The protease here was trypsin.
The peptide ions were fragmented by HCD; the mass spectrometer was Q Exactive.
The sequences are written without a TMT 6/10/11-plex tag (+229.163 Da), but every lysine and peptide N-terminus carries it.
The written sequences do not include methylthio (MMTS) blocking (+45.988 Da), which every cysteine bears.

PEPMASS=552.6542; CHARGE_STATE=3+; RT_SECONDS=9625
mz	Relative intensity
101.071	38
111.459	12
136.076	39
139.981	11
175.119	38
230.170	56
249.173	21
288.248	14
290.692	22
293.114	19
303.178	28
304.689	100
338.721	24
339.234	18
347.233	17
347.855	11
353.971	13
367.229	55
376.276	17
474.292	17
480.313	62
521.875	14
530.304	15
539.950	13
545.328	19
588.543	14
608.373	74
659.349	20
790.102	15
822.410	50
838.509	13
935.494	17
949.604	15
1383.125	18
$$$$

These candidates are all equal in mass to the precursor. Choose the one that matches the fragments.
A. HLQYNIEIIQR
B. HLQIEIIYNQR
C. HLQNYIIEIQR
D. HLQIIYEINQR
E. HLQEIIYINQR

The answer is D. Matched ions (b and y): 6 for A, 7 for B, 6 for C, 10 for D and 7 for E.

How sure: near certain, 99%
Fragment matches:
* 101.071 = imm(Q)
* 136.076 = imm(Y)
* 175.119 = y1
* 230.170 = whole tag
* 293.114 = int YE
* 303.178 = y2
* 304.689 = b3^2
* 339.234 = a1
* 367.229 = b1
* 480.313 = b2
* 530.304 = y4
* 608.373 = b3
* 659.349 = y5
* 822.410 = y6
* 935.494 = y7